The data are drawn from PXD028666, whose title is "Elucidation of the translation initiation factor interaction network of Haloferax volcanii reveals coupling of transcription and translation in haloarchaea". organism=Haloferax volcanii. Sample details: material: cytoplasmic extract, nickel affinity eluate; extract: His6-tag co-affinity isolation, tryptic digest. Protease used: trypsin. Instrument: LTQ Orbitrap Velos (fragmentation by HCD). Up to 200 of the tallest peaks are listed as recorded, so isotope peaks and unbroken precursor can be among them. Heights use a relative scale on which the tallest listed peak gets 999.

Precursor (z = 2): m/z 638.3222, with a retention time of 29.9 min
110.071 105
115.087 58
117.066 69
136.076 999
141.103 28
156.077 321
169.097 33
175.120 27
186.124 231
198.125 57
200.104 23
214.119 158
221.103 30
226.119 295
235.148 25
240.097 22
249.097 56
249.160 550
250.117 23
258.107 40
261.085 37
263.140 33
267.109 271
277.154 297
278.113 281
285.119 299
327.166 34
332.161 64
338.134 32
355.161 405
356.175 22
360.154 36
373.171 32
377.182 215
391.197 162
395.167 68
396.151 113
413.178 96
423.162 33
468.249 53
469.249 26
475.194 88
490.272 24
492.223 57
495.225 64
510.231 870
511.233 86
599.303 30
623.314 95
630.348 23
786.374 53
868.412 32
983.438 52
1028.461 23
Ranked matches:
1) IYNVYLPQEH (confidence 99%)
Calculated monoisotopic mass: 1274.6295 Da
Share of listed intensity explained: 86%
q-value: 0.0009
Observed mass: 1274.630 Da
Peaks accounted for:
156.077 y1
285.119 y2
413.178 y3
510.231 y4
623.314 y5
786.374 y6
277.154 b2
391.197 b3
267.109 y2-H2O
395.167 y3-H2O
396.151 y3-NH3
492.223 y4-H2O
868.412 y7-NH3
249.160 a2
186.124 NV-CO internal
198.125 PQ-CO internal
214.119 NV internal
226.119 PQ internal
240.097 QE-H2O internal
250.117 YN-CO internal
258.107 QE internal
263.140 VY internal
278.113 YN internal
355.161 PQE internal
377.182 YNV internal
110.071 H immonium
136.076 Y immonium
511.233 y4 isotope